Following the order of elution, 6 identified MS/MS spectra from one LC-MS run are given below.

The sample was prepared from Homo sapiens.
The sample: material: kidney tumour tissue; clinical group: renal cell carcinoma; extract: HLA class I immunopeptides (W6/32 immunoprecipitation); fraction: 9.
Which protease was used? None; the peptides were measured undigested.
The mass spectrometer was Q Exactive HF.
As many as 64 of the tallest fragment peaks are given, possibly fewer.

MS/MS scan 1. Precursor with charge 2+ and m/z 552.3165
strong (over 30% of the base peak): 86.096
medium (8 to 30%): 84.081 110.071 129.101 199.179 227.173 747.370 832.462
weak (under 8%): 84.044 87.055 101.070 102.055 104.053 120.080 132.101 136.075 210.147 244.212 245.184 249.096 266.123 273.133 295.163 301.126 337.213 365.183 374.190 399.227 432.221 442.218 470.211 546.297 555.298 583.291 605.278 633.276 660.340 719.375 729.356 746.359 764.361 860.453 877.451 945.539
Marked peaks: y1 +L at 132.101, y2 +Y at 295.163, y3 +H at 432.221, y6 +GFQ at 764.361, y7 +L at 877.451, b2 +IL at 227.173, a2 at 199.179, int(QH) at 266.123, int(HY-CO) at 273.133, int(HY) at 301.126, int(GFQH) at 470.211, Imm-Q-NH3 at 84.044, Imm-L/I at 86.096, Imm-Q at 101.070, Imm-H at 110.071, Imm-F at 120.080, Imm-Y at 136.075
Putative peptide: ILLGFQHYL
Reliability: very likely
Could also be: none
Molecular formula: C55H82N12O12
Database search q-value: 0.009
Protein: Solute carrier family 23 member 1 (SLC23A1, Q9UHI7)
Precursor neutral mass: 1102.618 Da
Order not fixed by the main ion series: G4-Q6

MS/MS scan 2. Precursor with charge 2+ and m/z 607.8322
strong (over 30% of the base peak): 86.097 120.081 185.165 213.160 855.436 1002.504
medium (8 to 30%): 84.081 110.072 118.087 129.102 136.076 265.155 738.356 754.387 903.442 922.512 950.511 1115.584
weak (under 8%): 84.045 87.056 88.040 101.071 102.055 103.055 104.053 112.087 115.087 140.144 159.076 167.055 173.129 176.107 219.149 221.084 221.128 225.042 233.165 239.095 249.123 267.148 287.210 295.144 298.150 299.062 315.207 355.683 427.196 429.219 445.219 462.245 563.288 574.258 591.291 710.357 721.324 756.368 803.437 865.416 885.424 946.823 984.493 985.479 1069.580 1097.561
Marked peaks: y1 +V at 118.087, y2 +F at 265.155, y6 at 754.387, y7 +T at 855.436, y8 +F at 1002.504, y9 +L at 1115.584, b2 +VL at 213.160, b7 at 803.437, b8 +F at 950.511, y8-H2O at 984.493, y8-NH3 at 985.479, a2 at 185.165, a8 at 922.512, int(TG) at 159.076, int(FT-CO) at 221.128, int(FT) at 249.123, int(FF-CO) at 267.148, int(FF) at 295.144, int(FTGR) at 462.245, Imm-E-H2O at 84.045, Imm-L/I at 86.097, Imm-E at 102.055, Imm-R-NH3 at 112.087, Imm-F at 120.081
Putative peptide: VLFTGREFFV
Reliability: near certain
Could also be: none
Molecular formula: C60H87N13O14
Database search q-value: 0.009
Precursor neutral mass: 1213.650 Da
Order not fixed by the main ion series: G5-E7

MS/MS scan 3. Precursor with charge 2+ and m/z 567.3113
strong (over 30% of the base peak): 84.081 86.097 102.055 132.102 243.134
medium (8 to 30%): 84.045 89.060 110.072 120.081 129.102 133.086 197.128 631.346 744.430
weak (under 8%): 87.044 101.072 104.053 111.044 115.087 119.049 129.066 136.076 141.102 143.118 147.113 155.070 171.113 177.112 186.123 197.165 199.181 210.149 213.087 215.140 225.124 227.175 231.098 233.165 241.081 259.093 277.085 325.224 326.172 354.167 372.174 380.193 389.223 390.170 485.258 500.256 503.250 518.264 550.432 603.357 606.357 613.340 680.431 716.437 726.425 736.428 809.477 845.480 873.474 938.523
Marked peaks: y1 +I at 132.102, b3 +KLM[+15.9949] at 389.223, b4 +E at 518.264, b5 +L at 631.346, b6 +L at 744.430, b7 +E at 873.474, y2-H2O at 243.134, y3-H2O at 372.174, y4-H2O at 485.258, b3-CH4SO at 325.224, b4-H2O at 500.256, b5-H2O at 613.340, b6-CH4SO at 680.431, b6-H2O at 726.425, b7-CH4SO at 809.477, b8-CH4SO at 938.523, a5 at 603.357, a6 at 716.437, a7 at 845.480, int(LL-CO) at 199.181, int(LL) at 227.175, int(EE-CO) at 231.098, int(EE-H2O) at 241.081, int(EE) at 259.093, int(M[+15.9949]E) at 277.085, int(LM[+15.9949]E) at 390.170, int(LM[+15.9949]EL) at 503.250, Imm-E-H2O at 84.045, Imm-K-NH3 at 84.081, Imm-L/I at 86.097, Imm-E at 102.055, Imm-M at 104.053
Putative peptide: KLM[+15.9949]ELLEEI
Reliability: very likely
Could also be: none
Molecular formula: C50H88N10O17S
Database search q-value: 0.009
Protein: N-alpha-acetyltransferase 20 (NAA20, P61599)
Precursor neutral mass: 1132.608 Da
Order not fixed by the main ion series: K1-M3

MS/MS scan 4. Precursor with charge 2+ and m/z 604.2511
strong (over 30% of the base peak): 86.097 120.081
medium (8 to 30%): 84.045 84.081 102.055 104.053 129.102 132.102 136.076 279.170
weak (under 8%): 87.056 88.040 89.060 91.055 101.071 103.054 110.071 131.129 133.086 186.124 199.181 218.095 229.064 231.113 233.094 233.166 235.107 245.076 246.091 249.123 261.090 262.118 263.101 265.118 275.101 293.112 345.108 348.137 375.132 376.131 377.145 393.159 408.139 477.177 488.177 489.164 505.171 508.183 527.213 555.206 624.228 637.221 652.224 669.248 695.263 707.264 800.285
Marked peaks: y1 +L at 132.102, y2 +F at 279.170, b2 +YE at 293.112, b3 +D at 408.139, b4 +F at 555.206, b5 +N at 669.248, b6 +M at 800.285, b2-H2O at 275.101, b5-NH3 at 652.224, a2 at 265.118, a4 at 527.213, int(NM-CO) at 218.095, int(ME-CO) at 233.094, int(DF-CO) at 235.107, int(ED) at 245.076, int(NM) at 246.091, int(ME) at 261.090, int(FN) at 262.118, int(DF) at 263.101, int(NME) at 375.132, int(DFN) at 377.145, int(FNM) at 393.159, int(DFNM) at 508.183, Imm-E-H2O at 84.045, Imm-L/I at 86.097, Imm-N at 87.056, Imm-D at 88.040, Imm-E at 102.055, Imm-M at 104.053, Imm-F at 120.081, Imm-Y at 136.076
Putative peptide: YEDFNMEFL
Reliability: near certain
Could also be: none
Molecular formula: C56H74N10O18S
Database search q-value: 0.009
Protein: 3 beta-hydroxysteroid dehydrogenase type 7 (HSD3B7, Q9H2F3)
Precursor neutral mass: 1206.488 Da
Order not fixed by the main ion series: Y1-E2

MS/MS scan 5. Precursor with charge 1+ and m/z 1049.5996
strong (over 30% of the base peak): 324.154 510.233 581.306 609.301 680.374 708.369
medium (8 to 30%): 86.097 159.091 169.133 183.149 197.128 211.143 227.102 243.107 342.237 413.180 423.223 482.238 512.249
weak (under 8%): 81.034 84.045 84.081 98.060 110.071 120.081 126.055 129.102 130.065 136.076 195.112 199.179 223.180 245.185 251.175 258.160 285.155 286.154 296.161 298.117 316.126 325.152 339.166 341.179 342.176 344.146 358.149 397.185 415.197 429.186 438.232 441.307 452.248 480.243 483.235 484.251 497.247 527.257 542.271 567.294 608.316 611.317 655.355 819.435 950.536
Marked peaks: y2 +II at 245.185, y3 +P at 342.237, y4 +V at 441.307, y8 at 950.536, b2 +VP at 197.128, b4 +PE at 423.223, b5 +W at 609.301, b6 +V at 708.369, a2 at 169.133, a5 at 581.306, a6 at 680.374, int(PPE) at 324.154, int(EWV-H2O) at 397.185, int(PEW) at 413.180, int(EWV) at 415.197, int(PPEW) at 510.233, int(PEWV) at 512.249, Imm-E-H2O at 84.045, Imm-L/I at 86.097, Imm-W at 159.091
Putative peptide: VPPEWVPII
Reliability: very likely
Could also be: none
Molecular formula: C53H80N10O12
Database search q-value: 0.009
Protein: Large proline-rich protein BAG6 (BAG6, P46379)
Precursor neutral mass: 1048.592 Da
Order not fixed by the main ion series: P3-E4

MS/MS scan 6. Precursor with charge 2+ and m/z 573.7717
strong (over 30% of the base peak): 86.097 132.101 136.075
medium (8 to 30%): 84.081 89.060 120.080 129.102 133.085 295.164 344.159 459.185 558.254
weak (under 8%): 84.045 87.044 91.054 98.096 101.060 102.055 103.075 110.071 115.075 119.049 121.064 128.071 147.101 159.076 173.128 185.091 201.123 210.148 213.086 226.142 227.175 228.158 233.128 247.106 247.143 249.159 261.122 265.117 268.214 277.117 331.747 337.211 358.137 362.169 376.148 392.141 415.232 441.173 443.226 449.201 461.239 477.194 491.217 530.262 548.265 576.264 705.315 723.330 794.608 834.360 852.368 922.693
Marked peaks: y1 +I at 132.101, y2 +Y at 295.164, b2 +DP at 213.086, b3 +Y at 376.148, b4 +T at 477.194, b5 +V at 576.264, b6 +F at 723.330, b7 +E at 852.368, b3-H2O at 358.137, b4-H2O at 459.185, b5-H2O at 558.254, b6-H2O at 705.315, b7-H2O at 834.360, a2 at 185.091, a4 at 449.201, a5 at 548.265, int(TV-CO) at 173.128, int(TV) at 201.123, int(PY-CO) at 233.128, int(YT-H2O) at 247.106, int(VF) at 247.143, int(PY) at 261.122, int(YT) at 265.117, int(FE) at 277.117, int(PYT-H2O) at 344.159, int(PYT) at 362.169, int(PYTV) at 461.239, Imm-E-H2O at 84.045, Imm-L/I at 86.097, Imm-E at 102.055, Imm-F at 120.080, Imm-Y at 136.075
Putative peptide: DPYTVFEYI
Reliability: very likely
Could also be: none
Molecular formula: C56H75N9O17
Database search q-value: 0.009
Protein: Adenylate kinase 8 (AK8, Q96MA6)
Precursor neutral mass: 1145.529 Da
Order not fixed by the main ion series: D1-P2